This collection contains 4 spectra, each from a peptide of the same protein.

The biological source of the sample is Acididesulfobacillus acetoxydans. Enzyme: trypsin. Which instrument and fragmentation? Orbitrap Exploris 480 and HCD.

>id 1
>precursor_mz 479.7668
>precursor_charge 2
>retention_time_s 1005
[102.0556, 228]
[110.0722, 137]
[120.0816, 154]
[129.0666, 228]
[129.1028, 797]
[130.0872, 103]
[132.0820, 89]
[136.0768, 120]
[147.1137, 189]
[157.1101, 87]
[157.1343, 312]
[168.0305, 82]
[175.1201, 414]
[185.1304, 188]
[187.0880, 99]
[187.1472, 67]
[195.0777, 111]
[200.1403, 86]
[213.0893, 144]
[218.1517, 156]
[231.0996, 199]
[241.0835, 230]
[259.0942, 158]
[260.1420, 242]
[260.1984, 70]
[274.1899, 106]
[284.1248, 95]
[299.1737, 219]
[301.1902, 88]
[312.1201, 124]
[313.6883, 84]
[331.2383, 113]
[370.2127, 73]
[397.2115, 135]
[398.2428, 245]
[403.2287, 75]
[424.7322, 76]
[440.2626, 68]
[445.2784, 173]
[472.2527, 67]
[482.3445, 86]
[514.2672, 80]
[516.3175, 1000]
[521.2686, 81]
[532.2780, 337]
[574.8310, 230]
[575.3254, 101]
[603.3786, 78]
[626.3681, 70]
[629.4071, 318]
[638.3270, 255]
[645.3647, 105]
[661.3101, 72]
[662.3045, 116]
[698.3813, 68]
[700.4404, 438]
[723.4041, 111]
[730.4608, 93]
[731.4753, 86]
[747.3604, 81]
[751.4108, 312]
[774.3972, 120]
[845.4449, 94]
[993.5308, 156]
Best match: EEAIANLAK
Est. probability: 99%
Fragment annotation: 147.11 is y1, 218.15 is y2, 331.24 is y3, 445.28 is y4, 516.32 is y5, 629.41 is y6, 700.44 is y7, 259.09 is b2, 129.10 is y1-H2O, 130.09 is y1-NH3, 200.14 is y2-H2O, 241.08 is b2-H2O, 312.12 is b3-H2O, 102.06 is a1, 231.10 is a2, 299.17 is internal-IAN, 370.21 is internal-AIAN

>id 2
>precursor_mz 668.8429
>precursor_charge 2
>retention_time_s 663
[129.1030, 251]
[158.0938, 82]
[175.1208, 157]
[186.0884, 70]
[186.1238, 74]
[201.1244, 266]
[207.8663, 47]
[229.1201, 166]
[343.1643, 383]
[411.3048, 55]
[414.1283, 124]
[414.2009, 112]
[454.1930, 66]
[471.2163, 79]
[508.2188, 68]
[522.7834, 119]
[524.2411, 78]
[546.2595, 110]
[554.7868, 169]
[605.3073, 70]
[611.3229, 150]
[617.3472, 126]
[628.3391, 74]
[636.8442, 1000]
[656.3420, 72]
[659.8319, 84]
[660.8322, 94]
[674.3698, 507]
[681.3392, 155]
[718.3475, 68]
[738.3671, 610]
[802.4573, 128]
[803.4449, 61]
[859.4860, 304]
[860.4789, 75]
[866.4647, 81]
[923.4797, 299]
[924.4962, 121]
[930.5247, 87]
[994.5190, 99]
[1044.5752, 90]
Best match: DLNAGKGPVYM(ox)R
Est. probability: 95%
Could also be: DLNAGKGP(ox)VYMR - 5%
Too few site-determining ions to place the modification firmly.
Fragment annotation, assuming the first: 175.12 is y1, 681.34 is y5, 738.37 is y6, 866.46 is y7, 923.48 is y8, 994.52 is y9, 554.79 is y10++, 611.32 is y11++, 229.12 is b2, 343.16 is b3, 414.20 is b4, 471.22 is b5, 656.34 is b7, 158.09 is y1-NH3, 617.35 is y5-CH4SO, 674.37 is y6-CH4SO, 859.49 is y8-CH4SO, 930.52 is y9-CH4SO, 522.78 is y10-CH4SO++, 454.19 is b5-NH3, 201.12 is a2, 636.84 is p-CH4SO++, 659.83 is p-H2O++, 186.09 is internal-NA, 186.12 is internal-GK

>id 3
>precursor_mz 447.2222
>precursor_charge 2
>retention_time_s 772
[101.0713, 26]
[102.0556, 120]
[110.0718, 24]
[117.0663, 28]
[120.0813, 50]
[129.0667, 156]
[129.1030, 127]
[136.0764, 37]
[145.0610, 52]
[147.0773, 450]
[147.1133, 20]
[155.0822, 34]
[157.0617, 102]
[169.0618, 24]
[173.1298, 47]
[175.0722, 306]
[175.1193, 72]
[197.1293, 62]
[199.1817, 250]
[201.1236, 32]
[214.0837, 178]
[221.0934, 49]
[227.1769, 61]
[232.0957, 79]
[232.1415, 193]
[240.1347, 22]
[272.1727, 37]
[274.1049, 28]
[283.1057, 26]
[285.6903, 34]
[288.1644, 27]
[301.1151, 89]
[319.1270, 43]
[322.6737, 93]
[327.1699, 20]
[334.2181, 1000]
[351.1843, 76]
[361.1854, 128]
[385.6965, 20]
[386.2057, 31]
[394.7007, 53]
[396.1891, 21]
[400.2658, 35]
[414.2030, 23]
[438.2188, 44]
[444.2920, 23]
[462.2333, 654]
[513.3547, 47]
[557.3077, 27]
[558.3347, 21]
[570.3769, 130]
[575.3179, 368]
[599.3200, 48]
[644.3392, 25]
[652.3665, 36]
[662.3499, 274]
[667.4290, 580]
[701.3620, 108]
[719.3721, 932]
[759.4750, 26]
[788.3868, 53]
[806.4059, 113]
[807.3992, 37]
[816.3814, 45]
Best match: SSGSLTEGR
Est. probability: 99%
Fragment annotation: 175.12 is y1, 232.14 is y2, 361.19 is y3, 462.23 is y4, 575.32 is y5, 288.16 is y5++, 662.35 is y6, 719.37 is y7, 806.41 is y8, 175.07 is b2, 232.10 is b3, 319.13 is b4, 557.31 is y5-H2O, 644.34 is y6-H2O, 322.67 is y6-H2O++, 701.36 is y7-H2O, 351.18 is y7-H2O++, 788.39 is y8-H2O, 394.70 is y8-H2O++, 157.06 is b2-H2O, 214.08 is b3-H2O, 301.12 is b4-H2O, 414.20 is b5-H2O, 147.08 is a2, 438.22 is p-H2O++, 117.07 is internal-SG-CO, 145.06 is internal-SG, 173.13 is internal-SL-CO, 201.12 is internal-SL, 102.06 is imm. E

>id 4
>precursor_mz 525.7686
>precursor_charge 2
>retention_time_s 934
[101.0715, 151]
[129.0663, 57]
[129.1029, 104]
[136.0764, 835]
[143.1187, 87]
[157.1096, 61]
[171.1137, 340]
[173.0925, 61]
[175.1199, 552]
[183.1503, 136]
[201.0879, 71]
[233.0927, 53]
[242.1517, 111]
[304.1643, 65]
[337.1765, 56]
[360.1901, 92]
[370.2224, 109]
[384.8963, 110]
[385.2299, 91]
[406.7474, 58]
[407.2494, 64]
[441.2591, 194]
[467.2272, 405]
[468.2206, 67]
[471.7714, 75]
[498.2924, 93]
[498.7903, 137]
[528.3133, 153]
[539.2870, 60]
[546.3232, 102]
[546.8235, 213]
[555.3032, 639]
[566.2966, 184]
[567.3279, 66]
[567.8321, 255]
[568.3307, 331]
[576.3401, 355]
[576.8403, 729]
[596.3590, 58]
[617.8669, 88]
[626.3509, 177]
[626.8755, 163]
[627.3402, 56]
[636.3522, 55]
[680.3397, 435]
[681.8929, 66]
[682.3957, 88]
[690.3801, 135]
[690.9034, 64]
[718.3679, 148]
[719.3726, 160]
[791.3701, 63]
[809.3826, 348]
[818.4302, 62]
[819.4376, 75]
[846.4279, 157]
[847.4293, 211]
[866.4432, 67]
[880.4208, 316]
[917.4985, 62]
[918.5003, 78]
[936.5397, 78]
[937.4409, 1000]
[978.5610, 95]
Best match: LGAENVYER
Est. probability: 99%
Fragment annotation: 175.12 is y1, 304.16 is y2, 467.23 is y3, 566.30 is y4, 680.34 is y5, 809.38 is y6, 880.42 is y7, 937.44 is y8, 171.11 is b2, 242.15 is b3, 157.11 is y1-H2O, 791.37 is y6-H2O, 143.12 is a2, 101.07 is internal-GA-CO, 129.07 is internal-GA, 173.09 is internal-AE-CO, 201.09 is internal-AE, 136.08 is imm. Y

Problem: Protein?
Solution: Adenylyl-sulfate reductase (DEACI_0465, A0A8S0XAH9).

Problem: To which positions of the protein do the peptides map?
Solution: LGAENVYER (151-159), DLNAGKGPVYMR (307-318), EEAIANLAK (320-328), SSGSLTEGR (436-444).

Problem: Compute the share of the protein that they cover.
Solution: The peptides include 39 of the 629 residues of the protein (6%).